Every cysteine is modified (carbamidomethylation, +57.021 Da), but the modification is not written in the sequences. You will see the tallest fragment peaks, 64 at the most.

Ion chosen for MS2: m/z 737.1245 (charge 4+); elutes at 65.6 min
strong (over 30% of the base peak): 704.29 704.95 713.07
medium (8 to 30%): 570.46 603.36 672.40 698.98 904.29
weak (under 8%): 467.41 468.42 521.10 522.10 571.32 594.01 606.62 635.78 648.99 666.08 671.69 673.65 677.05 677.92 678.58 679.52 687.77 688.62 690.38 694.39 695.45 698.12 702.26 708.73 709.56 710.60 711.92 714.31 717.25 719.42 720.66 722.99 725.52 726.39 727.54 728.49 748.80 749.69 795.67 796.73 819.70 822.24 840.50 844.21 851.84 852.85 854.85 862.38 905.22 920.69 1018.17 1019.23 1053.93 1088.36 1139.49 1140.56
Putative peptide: AALHVVSKPVQEVHPDVPMAS[Phospho]PNVSTR
Assignment confidence: likely, 80%
Runners-up: AALHVVSKPVQEVHPDVPMASPNVS[Phospho]TR - long shot, 10%
Protein match: PGC-1 and ERR-induced regulator in muscle protein 1 (Perm1, Q149B8) | Protein positions: 269-295 | Precursor neutral mass: 2944.469 Da
Labelled peaks (first sequence):
- y10, 1139.49
- b7, 678.58
- b17++, 904.29
- b17+++, 603.36
- b19++, 1018.17
- b21-H3PO4++, 1088.36
- y10++ or b16+++, 570.46
- precursor-H3PO4++++, 713.07

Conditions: Material from Mus musculus was analysed. The study asks how aging changes the heart proteome and phosphoproteome in mice, and whether the mitochondria-targeted peptide elamipretide (SS-31) reverses these changes. Hearts from young mice, old mice, and old mice treated with elamipretide for 8 weeks were analysed by label-free shotgun proteomics. Experimental condition: material: heart; extract: phosphopeptide enrichment (Fe-IMAC); method: LTQ Orbitrap Velos, CID ion trap MS/MS. Digestion: trypsin. The fragmentation method was CID. Fragment tolerance: 0.5 m/z.